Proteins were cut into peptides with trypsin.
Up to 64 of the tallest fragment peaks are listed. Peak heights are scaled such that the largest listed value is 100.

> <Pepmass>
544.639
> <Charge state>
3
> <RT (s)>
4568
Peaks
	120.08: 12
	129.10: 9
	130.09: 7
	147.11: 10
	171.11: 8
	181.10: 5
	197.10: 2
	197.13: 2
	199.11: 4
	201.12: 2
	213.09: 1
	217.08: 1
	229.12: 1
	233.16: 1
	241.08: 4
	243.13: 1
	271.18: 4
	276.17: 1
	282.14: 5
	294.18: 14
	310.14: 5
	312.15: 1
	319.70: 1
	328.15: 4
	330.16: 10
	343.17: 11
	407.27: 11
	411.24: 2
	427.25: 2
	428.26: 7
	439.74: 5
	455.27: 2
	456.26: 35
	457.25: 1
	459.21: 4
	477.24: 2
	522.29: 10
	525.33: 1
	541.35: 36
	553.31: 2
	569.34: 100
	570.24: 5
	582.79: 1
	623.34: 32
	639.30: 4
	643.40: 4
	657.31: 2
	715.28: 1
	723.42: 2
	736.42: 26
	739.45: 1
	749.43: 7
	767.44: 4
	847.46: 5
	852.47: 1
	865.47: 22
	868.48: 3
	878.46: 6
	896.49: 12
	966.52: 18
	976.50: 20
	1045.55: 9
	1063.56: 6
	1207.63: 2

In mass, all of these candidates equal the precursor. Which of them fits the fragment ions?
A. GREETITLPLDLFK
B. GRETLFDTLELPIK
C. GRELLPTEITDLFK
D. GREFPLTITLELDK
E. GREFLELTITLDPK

C. In terms of matched b and y ions, the counts are 5 for A, 2 for B, 14 for C, 2 for D and 2 for E.

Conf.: almost certain
Assignments: imm(F) at 120.08, y1-H2O at 129.10, y1-NH3 at 130.09, y1 at 147.11, int. PT-CO at 171.11, int. PT-H2O at 181.10, b2-NH3 at 197.10, int. PT at 199.11, int. DL-CO at 201.12, int. TD at 217.08, int. DL at 229.12, int. EL at 243.13, b5-H2O^2 at 276.17, y2 at 294.18, int. PTE-H2O at 310.14, int. ITD-H2O at 312.15, int. PTE at 328.15, int. ITD at 330.16, b3 at 343.17, y3 at 407.27, a4 at 428.26, b8-H2O^2 at 439.74, b4 at 456.26, int. EITD at 459.21, int. TDLF at 477.24, y4 at 522.29, a5 at 541.35, b5 at 569.34, y5 at 623.34, int. PTEITD at 657.31, y6 at 736.42, b7-H2O at 749.43, b7 at 767.44, y7-H2O at 847.46, y7 at 865.47, a8 at 868.48, b8-H2O at 878.46, b8 at 896.49, y8 at 966.52, y9-H2O at 1045.55, y9 at 1063.56, b11-H2O at 1207.63